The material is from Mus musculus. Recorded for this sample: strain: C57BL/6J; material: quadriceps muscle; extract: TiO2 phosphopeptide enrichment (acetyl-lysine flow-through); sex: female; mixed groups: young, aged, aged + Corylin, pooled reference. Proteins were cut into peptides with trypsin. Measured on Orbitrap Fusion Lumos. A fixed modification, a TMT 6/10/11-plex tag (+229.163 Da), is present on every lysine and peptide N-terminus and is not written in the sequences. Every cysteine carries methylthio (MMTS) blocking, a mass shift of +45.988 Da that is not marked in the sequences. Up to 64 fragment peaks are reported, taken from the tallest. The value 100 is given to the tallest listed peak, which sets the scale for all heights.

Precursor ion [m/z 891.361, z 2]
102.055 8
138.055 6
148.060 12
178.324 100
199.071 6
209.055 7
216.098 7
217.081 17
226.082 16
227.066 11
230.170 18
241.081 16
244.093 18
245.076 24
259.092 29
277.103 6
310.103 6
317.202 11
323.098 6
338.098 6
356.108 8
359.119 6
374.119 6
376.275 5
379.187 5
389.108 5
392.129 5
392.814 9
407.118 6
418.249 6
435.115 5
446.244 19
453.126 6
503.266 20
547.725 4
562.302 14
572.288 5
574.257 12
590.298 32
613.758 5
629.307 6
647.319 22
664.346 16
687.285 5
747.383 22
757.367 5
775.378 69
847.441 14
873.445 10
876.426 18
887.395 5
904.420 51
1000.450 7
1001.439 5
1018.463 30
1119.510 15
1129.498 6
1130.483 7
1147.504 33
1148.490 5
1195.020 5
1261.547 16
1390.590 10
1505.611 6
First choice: SEGSGQENENEDEE 0.99
PTMs: only the fixed ones; Formula: C65[13C]4H105N18[15N]O36; Calculated mass: 1780.7074 Da; Explained intensity: 69%; Cleavages seen: 13 of 13; Species: Mus musculus; Measured neutral mass: 1780.707 Da; Stretches of unproven order: none
Fragment assignments: immonium E (102.055) | y(1)+ (148.060) | int. EN-CO (216.098) | int. ED-CO (217.081) | int. EN-H2O (226.082) | int. ED-H2O (227.066) | cleaved tag (230.170) | int. EN (244.093) | int. ED (245.076) | y(2)-H2O+ (259.092) | y(2)+ (277.103) | b(1)+ (317.202) | int. NED (359.119) | y(3)-H2O+ (374.119) | y(3)+ (392.129) | a(2)+ (418.249) | b(2)+ (446.244) | b(3)+ (503.266) | a(4)+ (562.302) | b(4)-H2O+ (572.288) | b(4)+ (590.298) | b(5)-H2O+ (629.307) | b(5)+ (647.319) | a(6)+ (747.383) | b(6)-H2O+ (757.367) | b(6)+ (775.378) | a(7)+ (876.426) | b(7)-NH3+ (887.395) | b(7)+ (904.420) | b(8)-H2O+ (1000.450) | b(8)-NH3+ (1001.439) | b(8)+ (1018.463) | a(9)+ (1119.510) | b(9)-H2O+ (1129.498) | b(9)-NH3+ (1130.483) | b(9)+ (1147.504) | b(10)+ (1261.547) | b(11)+ (1390.590) | b(12)+ (1505.611)